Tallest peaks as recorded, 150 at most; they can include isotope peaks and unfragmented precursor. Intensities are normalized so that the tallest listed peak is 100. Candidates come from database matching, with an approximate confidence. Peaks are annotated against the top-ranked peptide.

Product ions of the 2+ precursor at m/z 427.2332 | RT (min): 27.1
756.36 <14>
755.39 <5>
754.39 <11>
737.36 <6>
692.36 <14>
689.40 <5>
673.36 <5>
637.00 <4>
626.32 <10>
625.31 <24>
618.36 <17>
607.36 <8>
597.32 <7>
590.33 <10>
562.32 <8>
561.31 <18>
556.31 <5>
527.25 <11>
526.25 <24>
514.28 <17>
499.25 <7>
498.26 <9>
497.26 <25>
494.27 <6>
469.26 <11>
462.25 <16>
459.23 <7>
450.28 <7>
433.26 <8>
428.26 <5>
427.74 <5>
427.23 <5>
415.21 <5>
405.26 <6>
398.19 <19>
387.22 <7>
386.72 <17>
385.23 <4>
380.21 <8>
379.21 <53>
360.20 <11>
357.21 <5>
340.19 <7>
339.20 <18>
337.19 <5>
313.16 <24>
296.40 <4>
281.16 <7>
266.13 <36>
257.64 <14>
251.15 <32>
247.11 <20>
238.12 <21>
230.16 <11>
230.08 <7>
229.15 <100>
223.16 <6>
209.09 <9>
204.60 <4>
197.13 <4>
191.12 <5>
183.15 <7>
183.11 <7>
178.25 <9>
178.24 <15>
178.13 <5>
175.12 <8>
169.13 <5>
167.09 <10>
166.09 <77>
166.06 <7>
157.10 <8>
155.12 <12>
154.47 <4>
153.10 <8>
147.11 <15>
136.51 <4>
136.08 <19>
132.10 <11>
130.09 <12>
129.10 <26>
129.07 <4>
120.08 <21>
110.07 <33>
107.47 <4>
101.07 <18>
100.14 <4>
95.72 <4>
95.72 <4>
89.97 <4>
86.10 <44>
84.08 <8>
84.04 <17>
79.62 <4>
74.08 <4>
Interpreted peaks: 132.10 [y1 +L], 229.15 [y2 +P], 357.21 [y3 +Q], 494.27 [y4 +H], 607.36 [y5 +I], 754.39 [y6 +M[Oxidation]], 247.11 [b2 +VM[Oxidation]], 360.20 [b3 +I], 497.26 [b4 +H], 625.31 [b5 +Q], 313.16 [b5²⁺], 339.20 [y3-H2O], 340.19 [y3-NH3], 590.33 [y5-NH3], 737.36 [y6-NH3], 183.11 [b2-CH4SO], 433.26 [b4-CH4SO], 561.31 [b5-CH4SO], 469.26 [a4], 597.32 [a5], 427.23 [precursor²⁺], 379.21 [int. IHQ], 398.19 [int. M[Oxidation]IH], 526.25 [int. M[Oxidation]IHQ], 84.04 [Imm-Q-NH3], 86.10 [Imm-L/I], 101.07 [Imm-Q], 110.07 [Imm-H], 230.16 [y2 M+1], 380.21 [int. IHQ M+1], 498.26 [b4 M+1], 527.25 [int. M[Oxidation]IHQ M+1], 562.32 [b5-CH4SO M+1], 626.32 [b5 M+1], 755.39 [y6 M+1]
Candidate: VM[Oxidation]IHQPL
Estimated confidence: very strong, 99%
Mods: oxidation on M2
Calculated mass: 852.4528 Da
Backbone bonds with an ion: 6 of 6
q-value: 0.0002
From protein: ATP-dependent Clp protease proteolytic subunit (clpP, A0A2M8M9X5)
Location: 147-153
Residues the ladder does not order: none

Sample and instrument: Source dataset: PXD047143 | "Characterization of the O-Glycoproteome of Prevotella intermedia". The analysed material came from Prevotella intermedia ATCC 25611 = DSM 20706. Conditions of this sample: strain: ATCC 25611. Proteins were digested with trypsin. Note that the data were acquired on Orbitrap Fusion Lumos with HCD fragmentation.